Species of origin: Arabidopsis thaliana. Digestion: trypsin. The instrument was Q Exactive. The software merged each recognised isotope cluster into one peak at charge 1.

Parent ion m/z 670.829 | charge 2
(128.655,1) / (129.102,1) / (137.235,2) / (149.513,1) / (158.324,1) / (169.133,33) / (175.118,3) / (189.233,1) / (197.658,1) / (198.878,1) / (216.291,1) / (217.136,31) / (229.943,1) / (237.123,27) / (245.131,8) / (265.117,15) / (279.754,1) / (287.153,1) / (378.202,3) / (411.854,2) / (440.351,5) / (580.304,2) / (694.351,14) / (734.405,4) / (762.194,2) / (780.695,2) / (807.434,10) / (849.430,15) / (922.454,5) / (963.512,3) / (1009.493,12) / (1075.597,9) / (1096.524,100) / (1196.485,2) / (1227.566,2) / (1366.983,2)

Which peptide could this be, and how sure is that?
LMSSDINELYR
Posterior probability: 0.99

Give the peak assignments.
1096.524 y9 | 217.136 a2 | 694.351 y5 | 1009.493 y8 | 807.434 y6 | 245.131 b2 | 922.454 y7 | 175.118 y1 | 580.304 y4 | 1227.566 y10

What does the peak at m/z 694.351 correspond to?
mz=694.351; ion=y5; description=the last 5 residues (NELYR), charge 1+

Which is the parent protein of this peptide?
DNA-directed RNA polymerase subunit beta' (rpoC1, P56763), residues 287 to 297.